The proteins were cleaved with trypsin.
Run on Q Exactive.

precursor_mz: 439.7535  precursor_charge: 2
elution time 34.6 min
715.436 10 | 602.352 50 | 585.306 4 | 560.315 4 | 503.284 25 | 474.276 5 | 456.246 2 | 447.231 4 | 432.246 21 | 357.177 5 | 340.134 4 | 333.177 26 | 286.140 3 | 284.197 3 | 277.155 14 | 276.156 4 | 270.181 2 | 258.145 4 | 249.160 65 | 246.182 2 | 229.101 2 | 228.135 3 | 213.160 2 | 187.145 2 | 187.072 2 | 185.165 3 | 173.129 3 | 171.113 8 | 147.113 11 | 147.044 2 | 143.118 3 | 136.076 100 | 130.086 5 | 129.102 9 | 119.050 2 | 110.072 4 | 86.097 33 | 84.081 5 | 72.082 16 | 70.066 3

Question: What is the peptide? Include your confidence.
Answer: YLVAVGEK
How sure: confident, 99%

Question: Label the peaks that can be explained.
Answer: 72.082 -> immonium V | 84.081 -> immonium K-17 | 86.097 -> immonium L/I | 129.102 -> y(1)-18 | 130.086 -> y(1)-17 | 136.076 -> immonium Y | 143.118 -> internal VA-28 | 147.113 -> y(1) | 171.113 -> internal VA | 185.165 -> internal LV-28 | 187.072 -> internal GE | 213.160 -> internal LV | 228.135 -> internal AVG | 249.160 -> a(2) | 258.145 -> y(2)-18 | 270.181 -> internal VAV | 276.156 -> y(2) | 277.155 -> b(2) | 284.197 -> internal LVA | 286.140 -> internal VGE | 333.177 -> y(3) | 357.177 -> internal AVGE | 432.246 -> y(4) | 503.284 -> y(5) | 602.352 -> y(6) | 715.436 -> y(7)

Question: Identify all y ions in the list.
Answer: y1, y2, y3, y4, y5, y6 and y7.

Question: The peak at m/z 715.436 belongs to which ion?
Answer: m/z 715.436: y(7), the last 7 residues (LVAVGEK), charge 1+.